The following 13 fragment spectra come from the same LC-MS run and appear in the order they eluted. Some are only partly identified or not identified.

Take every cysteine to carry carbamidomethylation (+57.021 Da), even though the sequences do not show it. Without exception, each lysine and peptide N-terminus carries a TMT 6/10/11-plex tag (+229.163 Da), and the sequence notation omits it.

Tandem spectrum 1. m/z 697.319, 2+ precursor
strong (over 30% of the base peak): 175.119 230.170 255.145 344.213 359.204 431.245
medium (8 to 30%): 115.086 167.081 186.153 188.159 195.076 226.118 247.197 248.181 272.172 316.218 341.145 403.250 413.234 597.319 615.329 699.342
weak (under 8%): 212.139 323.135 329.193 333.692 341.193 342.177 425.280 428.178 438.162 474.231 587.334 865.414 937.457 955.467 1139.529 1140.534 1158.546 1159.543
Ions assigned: y1 175.119, internal PQ 226.118, intact tag 230.170, y2-NH3 255.145, y2 272.172, a1 316.218, internal PQD 341.145, y3-H2O 341.193, y3-NH3 342.177, b1 344.213, y3 359.204, a2 403.250, b2-H2O 413.234, internal PQDS 428.178, b2 431.245, y4 474.231, b4-H3PO4 597.319, y6 699.342, y8-H3PO4 865.414, b7-H3PO4 937.457
Match: NSPS[Phospho]PQDSPR - near certain
Intensity explained: 71%
Measured neutral mass: 1392.623 Da
Cleavage: one end was not made by the enzyme

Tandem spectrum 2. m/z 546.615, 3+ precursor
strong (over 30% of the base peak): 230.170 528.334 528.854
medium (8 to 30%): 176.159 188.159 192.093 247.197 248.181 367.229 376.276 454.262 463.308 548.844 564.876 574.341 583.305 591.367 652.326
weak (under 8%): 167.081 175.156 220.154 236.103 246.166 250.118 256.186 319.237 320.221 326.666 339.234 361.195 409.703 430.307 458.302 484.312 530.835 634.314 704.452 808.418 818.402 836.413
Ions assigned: intact tag 230.170, b4-H3PO4²⁺ 326.666, a1 339.234, b1 367.229, y1 376.276, b2 454.262, y2 463.308, y3-NH3 574.341, b3 583.305, y3 591.367, b4-H3PO4 652.326, y4 704.452, b6-H3PO4 836.413
Match: HSES[Phospho]PSLQSK - near certain
Intensity explained: 47%
Measured neutral mass: 1636.823 Da
Cleavage: one end was not made by the enzyme

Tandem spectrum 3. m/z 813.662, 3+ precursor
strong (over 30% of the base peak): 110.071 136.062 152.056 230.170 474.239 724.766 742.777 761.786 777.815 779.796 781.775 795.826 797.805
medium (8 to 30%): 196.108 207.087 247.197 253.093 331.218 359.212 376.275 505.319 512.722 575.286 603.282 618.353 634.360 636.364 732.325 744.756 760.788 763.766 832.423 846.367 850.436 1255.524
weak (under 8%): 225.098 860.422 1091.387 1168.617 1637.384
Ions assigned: Imm-H 110.071, intact tag 230.170, a1 331.218, b1 359.212, y1 376.275, b2 474.239, y2 505.319, a3 575.286, b3 603.282, y3 634.360, b4 732.325, y5-H2O 832.423, b5 846.367, y5 850.436
Match: EDEENT[Phospho]S[Phospho]AADHSEEEK selected as M+1 - toss-up / EDEENTS[Phospho]AADHS[Phospho]EEEK selected as M+1 - long shot / EDEENT[Phospho]SAADHS[Phospho]EEEK selected as M+1 - long shot
Same sequence; the site is what is uncertain.
Measured neutral mass: 2437.964 Da (M+1 peak)

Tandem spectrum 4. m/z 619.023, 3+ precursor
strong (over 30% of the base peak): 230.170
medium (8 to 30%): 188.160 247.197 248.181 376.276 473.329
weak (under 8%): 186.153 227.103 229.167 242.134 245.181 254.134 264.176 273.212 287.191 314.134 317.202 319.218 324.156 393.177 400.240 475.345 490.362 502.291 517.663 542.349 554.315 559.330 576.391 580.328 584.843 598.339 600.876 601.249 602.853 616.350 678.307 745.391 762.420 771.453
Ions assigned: intact tag 230.170, b1 317.202, y1 376.276, y2 473.329, y3-H3PO4 542.349, b3 559.330, b4-H2O 598.339, b4 616.350, b5 745.391
Match: SLEGEKLS[Phospho]PK - very likely
Intensity explained: 51%
Measured neutral mass: 1854.047 Da
Cleavage: one end was not made by the enzyme

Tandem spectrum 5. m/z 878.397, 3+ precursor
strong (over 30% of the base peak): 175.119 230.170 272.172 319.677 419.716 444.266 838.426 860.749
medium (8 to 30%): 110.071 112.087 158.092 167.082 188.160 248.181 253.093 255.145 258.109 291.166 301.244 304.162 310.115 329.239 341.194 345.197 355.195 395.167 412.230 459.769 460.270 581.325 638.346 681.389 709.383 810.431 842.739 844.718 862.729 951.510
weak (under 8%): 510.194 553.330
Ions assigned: Imm-H 110.071, Imm-R-NH3 112.087, y1-NH3 158.092, y1 175.119, intact tag 230.170, internal DH 253.093, y2-NH3 255.145, internal GAE 258.109, y2 272.172, b3²⁺ 291.166, a1 301.244, internal DHG 310.115, b4²⁺ 319.677, b1 329.239, y3-H3PO4 341.194, b5²⁺ 355.195, internal HGAE 395.167, y4-H3PO4 412.230, b6²⁺ 419.716, b2 444.266, internal ITQS[Phospho] 510.194, a3 553.330, b3 581.325, b4 638.346, a5 681.389, b5 709.383, a6 810.431, b6 838.426, b7 951.510
Match: VDHGAEIITQS[Phospho]PGRS[Phospho]SVAS[Phospho]PR - long shot / VDHGAEIIT[Phospho]QS[Phospho]PGRSSVAS[Phospho]PR - long shot / VDHGAEIITQS[Phospho]PGRSS[Phospho]VAS[Phospho]PR - long shot / VDHGAEIIT[Phospho]QSPGRS[Phospho]SVAS[Phospho]PR - long shot
Same sequence; the site is what is uncertain.
Measured neutral mass: 2632.169 Da

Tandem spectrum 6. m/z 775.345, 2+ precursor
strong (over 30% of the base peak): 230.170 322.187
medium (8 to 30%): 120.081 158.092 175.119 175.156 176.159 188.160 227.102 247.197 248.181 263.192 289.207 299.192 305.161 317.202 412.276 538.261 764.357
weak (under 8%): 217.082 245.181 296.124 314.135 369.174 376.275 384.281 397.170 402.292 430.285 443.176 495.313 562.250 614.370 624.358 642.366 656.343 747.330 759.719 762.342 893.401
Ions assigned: Imm-F 120.081, y1-NH3 158.092, y1 175.119, intact tag 230.170, internal PES-H2O 296.124, y2-NH3 305.161, internal PES 314.135, y2 322.187, a1 369.174, b1 397.170, b2-H3PO4 412.276, internal EPES 443.176, y4 538.261, y6-NH3 747.330, y6 764.357, y7 893.401
Match: S[Phospho]LM[Oxidation]EPESEFR - near certain
Intensity explained: 55%
Measured neutral mass: 1548.675 Da
Cleavage: one end was not made by the enzyme

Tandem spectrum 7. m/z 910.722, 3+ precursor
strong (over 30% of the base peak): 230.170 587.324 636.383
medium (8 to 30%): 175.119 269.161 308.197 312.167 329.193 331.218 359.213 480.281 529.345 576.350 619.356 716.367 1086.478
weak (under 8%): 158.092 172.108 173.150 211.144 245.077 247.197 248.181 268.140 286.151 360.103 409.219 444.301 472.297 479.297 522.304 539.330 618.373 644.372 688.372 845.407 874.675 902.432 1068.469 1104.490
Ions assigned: y1-NH3 158.092, y1 175.119, intact tag 230.170, y2-NH3 286.151, b5-H3PO4²⁺ 480.281, y4 529.345, y5 644.372
Match: KTSS[Phospho]DDES[Phospho]EEDEDDLLQR selected as M+1 - long shot / KTS[Phospho]SDDES[Phospho]EEDEDDLLQR selected as M+1 - long shot / KT[Phospho]SSDDES[Phospho]EEDEDDLLQR selected as M+1 - long shot
Same sequence; the site is what is uncertain.
Measured neutral mass: 2729.144 Da (M+1 peak)

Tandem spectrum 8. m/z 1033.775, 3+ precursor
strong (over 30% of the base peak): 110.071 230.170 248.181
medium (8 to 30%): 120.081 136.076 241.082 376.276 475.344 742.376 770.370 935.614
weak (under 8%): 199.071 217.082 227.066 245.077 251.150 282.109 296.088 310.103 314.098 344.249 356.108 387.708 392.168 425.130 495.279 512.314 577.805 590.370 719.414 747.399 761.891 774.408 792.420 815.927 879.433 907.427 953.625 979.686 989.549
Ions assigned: none
Match: no peptide assigned
Measured neutral mass: 3098.303 Da

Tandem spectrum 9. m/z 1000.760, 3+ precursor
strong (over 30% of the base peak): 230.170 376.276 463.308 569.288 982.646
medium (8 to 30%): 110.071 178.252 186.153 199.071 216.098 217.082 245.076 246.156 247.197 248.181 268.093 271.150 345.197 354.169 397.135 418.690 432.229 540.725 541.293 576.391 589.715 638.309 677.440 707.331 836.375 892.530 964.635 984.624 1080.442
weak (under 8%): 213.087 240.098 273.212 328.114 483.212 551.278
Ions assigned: Imm-H 110.071, internal TD-H2O 199.071, internal SQ 216.098, internal TD 217.082, intact tag 230.170, internal ED 245.076, b1 345.197, y1 376.276, b2 432.229, y2 463.308, a3 541.293, b3-H2O 551.278, b3 569.288, y3 576.391, b8-H3PO4²⁺ 589.715, b4-H3PO4 638.309, y4 677.440, y6 892.530
Match: DSHS[Phospho]S[Phospho]EEDEASSQTDLSQTISK selected as M+1 - toss-up
Measured neutral mass: 2999.258 Da (M+1 peak)

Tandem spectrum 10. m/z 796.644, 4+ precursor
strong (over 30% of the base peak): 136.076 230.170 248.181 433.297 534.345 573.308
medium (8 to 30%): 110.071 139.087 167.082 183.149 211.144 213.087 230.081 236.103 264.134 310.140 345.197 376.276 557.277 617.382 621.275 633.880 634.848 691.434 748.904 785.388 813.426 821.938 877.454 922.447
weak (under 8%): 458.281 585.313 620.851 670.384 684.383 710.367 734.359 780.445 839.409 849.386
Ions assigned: intact tag 230.170, y1 376.276, b3-CH4SO 557.277, b3 621.275, y9²⁺ 633.880, y4 691.434, b4 734.359, b5-CH4SO 785.388, y13-NH3²⁺ 813.426, y13²⁺ 821.938, b5 849.386
Match: M[Oxidation]EDLDQS[Phospho]PLVSSSDSPPRPQPAFK selected as M+1 - likely / M[Oxidation]EDLDQSPLVS[Phospho]SSDSPPRPQPAFK selected as M+1 - long shot
Same sequence; the site is what is uncertain.
Measured neutral mass: 3182.547 Da (M+1 peak)

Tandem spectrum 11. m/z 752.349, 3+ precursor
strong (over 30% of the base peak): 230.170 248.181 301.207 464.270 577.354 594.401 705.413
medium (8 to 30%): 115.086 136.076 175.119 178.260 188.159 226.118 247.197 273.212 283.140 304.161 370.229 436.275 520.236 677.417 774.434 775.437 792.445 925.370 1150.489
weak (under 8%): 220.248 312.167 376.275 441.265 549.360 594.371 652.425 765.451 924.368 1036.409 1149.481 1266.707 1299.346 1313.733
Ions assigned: Imm-Y 136.076, y1 175.119, internal PQ 226.118, intact tag 230.170, a1 273.212, internal PQG 283.140, b1 301.207, y2 304.161, a2 436.275, b2 464.270, y4 520.236, a3 549.360, b3 577.354, a4 677.417, b4 705.413, b5-H2O 774.434, b5-H2O iso1 775.437, b5 792.445, y8-H3PO4 924.368, y8-H3PO4 iso1 925.370, y10-H3PO4 1149.481, y10-H3PO4 iso1 1150.489
Match: AYLQSITPQGYS[Phospho]DSEER selected as M+2 - likely / AYLQSIT[Phospho]PQGYSDSEER selected as M+2 - long shot
Same sequence; the site is what is uncertain.
Measured neutral mass: 2254.025 Da (M+2 peak)

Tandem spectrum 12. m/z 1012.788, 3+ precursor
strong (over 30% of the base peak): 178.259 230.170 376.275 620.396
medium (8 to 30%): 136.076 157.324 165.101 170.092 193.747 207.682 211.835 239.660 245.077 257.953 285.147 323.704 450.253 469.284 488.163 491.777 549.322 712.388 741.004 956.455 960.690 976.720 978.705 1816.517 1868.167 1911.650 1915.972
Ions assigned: Imm-Y 136.076, intact tag 230.170, y1 376.275, b2 450.253, internal EDEN 488.163, b3 549.322, y3 620.396, b4 712.388, b6 956.455
Match: YGVYEDENY[Phospho]EVGSDDEEIPFK selected as M+1 - toss-up / YGVYEDENYEVGS[Phospho]DDEEIPFK selected as M+1 - long shot
Same sequence; the site is what is uncertain.
Measured neutral mass: 3035.342 Da (M+1 peak)

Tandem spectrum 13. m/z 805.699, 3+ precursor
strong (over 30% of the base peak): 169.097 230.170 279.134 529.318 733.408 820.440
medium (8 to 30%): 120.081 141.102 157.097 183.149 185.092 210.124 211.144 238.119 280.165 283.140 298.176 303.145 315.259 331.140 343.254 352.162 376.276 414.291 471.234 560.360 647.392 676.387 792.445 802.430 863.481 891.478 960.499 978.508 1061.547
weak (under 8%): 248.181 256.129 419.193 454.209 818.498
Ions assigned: Imm-F 120.081, internal PA-CO 141.102, internal VG 157.097, internal PA 169.097, intact tag 230.170, internal GTP-H2O 238.119, internal GTP 256.129, y2 279.134, internal PAN 283.140, a1 315.259, b1 343.254, b2 414.291, y4-H2O 419.193, b3 529.318, b4 676.387, b5 733.408, a6 792.445, b6-H2O 802.430, b6 820.440, a7 863.481, b7 891.478, b8-H2O 960.499, b8 978.508, b9-CH4SO 1061.547
Match: LADFGSASM[Oxidation]AS[Phospho]PANSFVGTPY - toss-up / LADFGSASM[Oxidation]ASPANSFVGT[Phospho]PY - long shot / LADFGSASM[Oxidation]ASPANS[Phospho]FVGTPY - long shot
Same sequence; the site is what is uncertain.
Measured neutral mass: 2414.075 Da

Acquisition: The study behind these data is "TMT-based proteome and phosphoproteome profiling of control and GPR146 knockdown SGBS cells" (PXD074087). Sample origin: Homo sapiens. The study asks how the orphan receptor GPR146 shapes protein abundance and phosphorylation signalling in human SGBS preadipocytes. Control and GPR146 knockdown cells (three replicates each) were multiplexed with TMT6plex and analysed as total proteome input and as TiO2-enriched phosphopeptides, each fractionated by high-pH reversed phase. Conditions of this sample: strain: SGBS; material: preadipocyte cells; extract: TiO2-enriched phosphopeptides; multiplexed conditions: control and GPR146 knockdown, 3 replicates each. The proteins were cleaved with trypsin. Data were collected with HCD fragmentation on Orbitrap Fusion Lumos.